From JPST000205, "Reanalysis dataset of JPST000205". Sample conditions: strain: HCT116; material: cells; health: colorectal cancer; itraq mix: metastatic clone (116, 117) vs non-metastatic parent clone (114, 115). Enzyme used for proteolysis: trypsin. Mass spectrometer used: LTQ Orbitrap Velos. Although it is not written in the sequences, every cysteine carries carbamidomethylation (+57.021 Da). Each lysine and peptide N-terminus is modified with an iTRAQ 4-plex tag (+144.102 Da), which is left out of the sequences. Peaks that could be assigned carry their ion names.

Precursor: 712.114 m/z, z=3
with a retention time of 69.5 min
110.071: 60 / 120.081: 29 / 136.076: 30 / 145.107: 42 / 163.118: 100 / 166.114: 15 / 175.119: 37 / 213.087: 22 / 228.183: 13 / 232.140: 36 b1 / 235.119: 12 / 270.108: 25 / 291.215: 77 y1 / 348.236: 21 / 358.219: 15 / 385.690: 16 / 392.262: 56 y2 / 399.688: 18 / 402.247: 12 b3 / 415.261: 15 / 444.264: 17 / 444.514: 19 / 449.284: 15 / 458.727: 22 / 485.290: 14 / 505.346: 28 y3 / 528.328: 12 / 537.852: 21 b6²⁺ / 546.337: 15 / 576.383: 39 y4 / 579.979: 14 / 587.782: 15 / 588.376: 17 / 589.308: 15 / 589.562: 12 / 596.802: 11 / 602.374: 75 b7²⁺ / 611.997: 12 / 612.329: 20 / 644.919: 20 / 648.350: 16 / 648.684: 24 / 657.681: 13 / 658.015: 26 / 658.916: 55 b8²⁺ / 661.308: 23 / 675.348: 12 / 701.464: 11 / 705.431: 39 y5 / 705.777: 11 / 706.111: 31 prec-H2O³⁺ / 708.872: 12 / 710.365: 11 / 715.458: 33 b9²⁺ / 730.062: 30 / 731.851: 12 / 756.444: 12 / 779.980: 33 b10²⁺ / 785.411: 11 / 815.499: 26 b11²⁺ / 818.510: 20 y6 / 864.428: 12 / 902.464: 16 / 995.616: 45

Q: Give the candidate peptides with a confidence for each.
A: SGLKKQELLEALTK (confidence 99%)

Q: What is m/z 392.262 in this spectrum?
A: m/z: 392.262 | Ion: y2 | Description: the last 2 residues (TK), charge 1+